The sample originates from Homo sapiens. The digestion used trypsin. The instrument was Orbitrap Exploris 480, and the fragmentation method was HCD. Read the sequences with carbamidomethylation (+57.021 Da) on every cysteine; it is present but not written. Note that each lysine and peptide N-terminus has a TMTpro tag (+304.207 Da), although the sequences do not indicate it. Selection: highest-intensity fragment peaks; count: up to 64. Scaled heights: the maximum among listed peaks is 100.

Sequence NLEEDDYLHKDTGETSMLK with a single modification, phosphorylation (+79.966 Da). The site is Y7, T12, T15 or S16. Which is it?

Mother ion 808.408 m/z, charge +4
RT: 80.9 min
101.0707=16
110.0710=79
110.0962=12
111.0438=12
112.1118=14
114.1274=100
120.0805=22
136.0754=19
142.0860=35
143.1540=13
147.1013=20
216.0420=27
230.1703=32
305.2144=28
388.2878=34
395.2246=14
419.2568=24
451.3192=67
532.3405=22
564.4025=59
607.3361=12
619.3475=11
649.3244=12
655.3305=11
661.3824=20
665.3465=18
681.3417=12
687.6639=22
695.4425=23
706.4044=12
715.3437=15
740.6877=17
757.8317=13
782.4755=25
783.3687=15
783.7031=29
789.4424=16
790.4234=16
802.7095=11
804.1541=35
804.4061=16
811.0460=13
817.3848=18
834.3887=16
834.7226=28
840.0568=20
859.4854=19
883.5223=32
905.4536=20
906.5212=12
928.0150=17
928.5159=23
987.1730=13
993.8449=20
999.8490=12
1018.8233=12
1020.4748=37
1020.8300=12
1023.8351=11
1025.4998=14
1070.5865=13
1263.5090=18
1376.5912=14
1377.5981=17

It is on Y7, making the peptide NLEEDDY[Phospho]LHKDTGETSMLK. The ion evidence from b_11^3 at 687.6639, y_10^2 at 859.4854 and b_7 at 1263.5090 matches a modified Y7 and not a modification on T12. On the basis of b_11^3 at 687.6639, y_10^2 at 859.4854 and y_5 at 883.5223, the site that fits is Y7, not T15. The ion evidence from b_11^3 at 687.6639, y_4 at 782.4755 and y_5 at 883.5223 matches a modified Y7 and not a modification on S16.

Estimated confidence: almost certain, 99%
Annotation:
- 110.07: imm. H
- 136.08: imm. Y
- 216.04: imm. Y(ph)
- 305.21: tag ion
- 419.26: b_1
- 451.32: y_1
- 532.34: b_2
- 564.40: y_2
- 649.32: b_10^3
- 661.38: b_3
- 687.66: b_11^3
- 695.44: y_3
- 706.40: internal KDTG
- 782.48: y_4
- 783.37: b_14^3
- 783.70: b_14^3 13C
- 790.42: b_4
- 804.15: parent-NH3^4
- 804.41: parent-NH3^4 13C
- 859.49: y_10^2
- 883.52: y_5
- 905.45: b_5
- 928.02: y_11^2
- 928.52: y_11^2 13C
- 1020.47: b_6
- 1263.51: b_7
- 1376.59: b_8
- 1377.60: b_8 13C